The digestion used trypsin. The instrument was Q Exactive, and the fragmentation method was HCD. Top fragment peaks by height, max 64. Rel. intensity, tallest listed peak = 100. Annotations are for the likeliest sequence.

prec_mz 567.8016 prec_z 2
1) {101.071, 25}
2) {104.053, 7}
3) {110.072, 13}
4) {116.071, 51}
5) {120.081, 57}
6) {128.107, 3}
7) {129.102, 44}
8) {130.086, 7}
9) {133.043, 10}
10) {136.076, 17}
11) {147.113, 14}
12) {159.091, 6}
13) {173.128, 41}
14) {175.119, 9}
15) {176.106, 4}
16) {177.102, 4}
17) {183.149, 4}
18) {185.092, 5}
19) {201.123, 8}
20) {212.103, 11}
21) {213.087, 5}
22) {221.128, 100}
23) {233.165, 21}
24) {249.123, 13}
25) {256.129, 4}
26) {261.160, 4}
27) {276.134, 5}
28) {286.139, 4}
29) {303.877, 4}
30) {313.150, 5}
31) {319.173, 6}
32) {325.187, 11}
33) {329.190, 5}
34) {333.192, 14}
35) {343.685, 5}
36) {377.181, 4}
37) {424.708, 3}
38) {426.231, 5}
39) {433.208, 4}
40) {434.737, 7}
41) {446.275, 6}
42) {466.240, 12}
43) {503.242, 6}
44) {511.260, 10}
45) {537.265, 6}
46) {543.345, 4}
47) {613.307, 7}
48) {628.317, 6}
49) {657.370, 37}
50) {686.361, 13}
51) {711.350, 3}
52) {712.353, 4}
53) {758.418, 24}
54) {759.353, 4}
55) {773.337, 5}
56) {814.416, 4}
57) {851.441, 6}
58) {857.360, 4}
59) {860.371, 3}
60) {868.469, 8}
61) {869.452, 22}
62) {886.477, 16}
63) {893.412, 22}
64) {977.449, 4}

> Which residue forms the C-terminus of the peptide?
Lysine, symbol K.

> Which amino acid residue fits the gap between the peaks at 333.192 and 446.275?
It works out to 113.083, which fits leucine or isoleucine (L/I) (residue mass 113.084).

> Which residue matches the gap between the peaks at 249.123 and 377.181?
Observed 128.058, residue mass 128.059, matched to glutamine (Q).

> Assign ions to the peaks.
147.113  y1 +K
333.192  y2 +W
446.275  y3 +L
657.370  y5 +PN
329.190  y5(2+)
758.418  y6 +T
886.477  y7 +Q
249.123  b2 +TF
377.181  b3 +Q
129.102  y1-H2O
130.086  y1-NH3
868.469  y7-H2O
869.452  y7-NH3
434.737  y7-H2O(2+)
221.128  a2
212.103  int. PN
276.134  int. FQ
313.150  int. TPN
325.187  int. PNL
426.231  int. TPNL
101.071  immonium Q
120.081  immonium F
159.091  immonium W

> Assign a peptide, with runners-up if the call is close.
TFQTPNLWK
Assignment confidence: confident
Alternatives: none

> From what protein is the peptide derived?
Nicotinamide/nicotinic acid mononucleotide adenylyltransferase 3 (NMNAT3, Q96T66), residues 141 to 149.

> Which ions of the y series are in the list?
y1, y2, y3, y5, y6 and y7.

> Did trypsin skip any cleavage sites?
No site was missed.

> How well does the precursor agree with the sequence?
The expected m/z is 567.8007, making the error +1.5 ppm.